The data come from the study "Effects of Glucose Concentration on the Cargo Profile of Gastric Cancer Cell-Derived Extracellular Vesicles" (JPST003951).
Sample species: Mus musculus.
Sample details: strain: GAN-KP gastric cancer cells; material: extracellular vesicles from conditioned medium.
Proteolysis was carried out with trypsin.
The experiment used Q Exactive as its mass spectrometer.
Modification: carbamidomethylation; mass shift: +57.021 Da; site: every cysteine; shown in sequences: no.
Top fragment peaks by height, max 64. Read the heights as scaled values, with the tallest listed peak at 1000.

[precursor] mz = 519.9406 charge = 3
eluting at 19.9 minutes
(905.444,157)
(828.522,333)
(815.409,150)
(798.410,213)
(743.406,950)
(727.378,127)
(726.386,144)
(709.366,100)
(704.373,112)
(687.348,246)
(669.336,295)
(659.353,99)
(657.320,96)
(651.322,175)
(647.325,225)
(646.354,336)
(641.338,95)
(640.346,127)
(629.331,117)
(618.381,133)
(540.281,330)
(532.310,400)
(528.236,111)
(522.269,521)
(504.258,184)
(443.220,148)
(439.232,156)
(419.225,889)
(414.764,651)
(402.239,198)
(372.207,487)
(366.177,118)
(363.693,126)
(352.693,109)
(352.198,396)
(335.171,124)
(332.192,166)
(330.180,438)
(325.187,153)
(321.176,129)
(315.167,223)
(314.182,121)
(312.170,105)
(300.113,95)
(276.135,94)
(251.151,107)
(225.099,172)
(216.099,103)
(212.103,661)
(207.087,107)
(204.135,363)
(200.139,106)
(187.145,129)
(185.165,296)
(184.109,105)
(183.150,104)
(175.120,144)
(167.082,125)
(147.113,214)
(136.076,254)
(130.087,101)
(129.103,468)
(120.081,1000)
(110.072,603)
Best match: TLHSTFQPNISQGK
ID confidence: 99%
PTMs: none
Elemental formula: C68H108N20O22
Precursor error: +3.4 ppm
Explained intensity: 67%
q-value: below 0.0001
Neutral mass: 1556.800 Da
Order not fixed by the main ion series: T1-H3
Identified fragments:
ion	m/z
imm F	120.08
y7	743.41
y4	419.23
PN internal	212.10
imm H	110.07
b5-H2O	522.27
y7++	372.21
y1-H2O	129.10
y5	532.31
b3	352.20
y2	204.14
y6	646.35
b5	540.28
b6-H2O	669.34
b6	687.35
y3-NH3	315.17
y1	147.11
HS internal	225.10
y3	332.19
b4	439.23
PNI internal	325.19
b7	815.41
y7-NH3	726.39
a2	187.15
y7-NH3++	363.69
b6-H2O++	335.17
y3-H2O	314.18
y6-NH3	629.33
LH internal	251.15
HS-H2O internal	207.09
PN-CO internal	184.11
SQ internal	216.10
y1-NH3	130.09
a6	659.35
FQ internal	276.14